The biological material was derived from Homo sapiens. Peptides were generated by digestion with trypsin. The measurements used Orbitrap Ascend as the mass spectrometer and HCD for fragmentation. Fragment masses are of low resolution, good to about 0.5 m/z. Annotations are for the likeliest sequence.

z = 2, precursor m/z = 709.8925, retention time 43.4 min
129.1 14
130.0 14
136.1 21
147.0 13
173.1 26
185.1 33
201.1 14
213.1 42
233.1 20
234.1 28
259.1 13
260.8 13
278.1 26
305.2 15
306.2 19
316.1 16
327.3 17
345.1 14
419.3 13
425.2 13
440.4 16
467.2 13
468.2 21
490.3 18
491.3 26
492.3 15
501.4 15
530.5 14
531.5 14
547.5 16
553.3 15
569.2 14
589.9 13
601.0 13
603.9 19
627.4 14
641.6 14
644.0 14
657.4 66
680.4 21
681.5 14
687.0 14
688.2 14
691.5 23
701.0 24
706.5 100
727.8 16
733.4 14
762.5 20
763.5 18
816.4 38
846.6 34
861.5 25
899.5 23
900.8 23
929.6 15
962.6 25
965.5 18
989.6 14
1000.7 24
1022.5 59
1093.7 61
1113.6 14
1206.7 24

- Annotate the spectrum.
  y(1) 185.1, b(2) 213.1, y(10)^2 547.5, y(11)^2 603.9, precursor-H2O^2 701.0, y(6) 706.5, y(8) 965.5, y(9) 1022.5, y(10) 1093.7, y(11) 1206.7

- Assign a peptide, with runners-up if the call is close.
  IVLAGC[+57.0215]VPQAQPR[+10.0083]
Probability: 99%

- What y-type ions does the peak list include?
  y1, y6, y8, y9, y10 and y11.

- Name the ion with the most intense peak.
  That peak, m/z 706.5, is y(6): the last 6 residues (PQAQPR), charge 1+.

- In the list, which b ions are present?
  b2.

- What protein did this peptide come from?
  Threonylcarbamoyladenosine tRNA methylthiotransferase (CDKAL1, Q5VV42), residues 133 to 145.